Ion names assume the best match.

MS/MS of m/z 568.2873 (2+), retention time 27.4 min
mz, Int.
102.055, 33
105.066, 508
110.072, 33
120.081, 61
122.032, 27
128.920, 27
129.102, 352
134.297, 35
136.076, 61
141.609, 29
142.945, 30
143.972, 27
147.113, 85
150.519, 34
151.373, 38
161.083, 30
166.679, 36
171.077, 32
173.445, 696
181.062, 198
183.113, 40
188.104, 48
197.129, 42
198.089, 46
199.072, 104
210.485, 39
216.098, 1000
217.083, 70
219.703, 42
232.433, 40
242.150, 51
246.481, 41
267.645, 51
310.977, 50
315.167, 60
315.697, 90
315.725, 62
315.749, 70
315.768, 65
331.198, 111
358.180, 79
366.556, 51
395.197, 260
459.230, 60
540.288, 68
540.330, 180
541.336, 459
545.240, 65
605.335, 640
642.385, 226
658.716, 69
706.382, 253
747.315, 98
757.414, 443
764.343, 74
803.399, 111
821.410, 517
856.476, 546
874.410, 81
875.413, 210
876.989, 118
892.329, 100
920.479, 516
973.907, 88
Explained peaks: 147.113 [y1+] | 395.197 [y3+] | 605.335 [y5+] | 706.382 [y6+] | 821.410 [y7+] | 920.479 [y8+] | 216.098 [b2+] | 315.167 [b3+] | 129.102 [y1-H2O+] | 331.198 [y3-CH4SO+] | 541.336 [y5-CH4SO+] | 642.385 [y6-CH4SO+] | 757.414 [y7-CH4SO+] | 803.399 [y7-H2O+] | 856.476 [y8-CH4SO+] | 198.089 [b2-H2O+] | 199.072 [b2-NH3+] | 188.104 [a2+] | 358.180 [internal PIM(ox)] | 459.230 [internal TPIM(ox)]
Best match: SQVDTPIM(ox)TK 99%
Elemental formula: C47H82N12O18S
Monoisotopic mass: 1134.5591 Da
Matched intensity: 60%
Backbone bonds with an ion: 6 of 9
Precursor neutral mass: 1134.560 Da

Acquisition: Organism(s): Homo sapiens. The analysis was done without digesting the sample with a protease. Run on Orbitrap Fusion.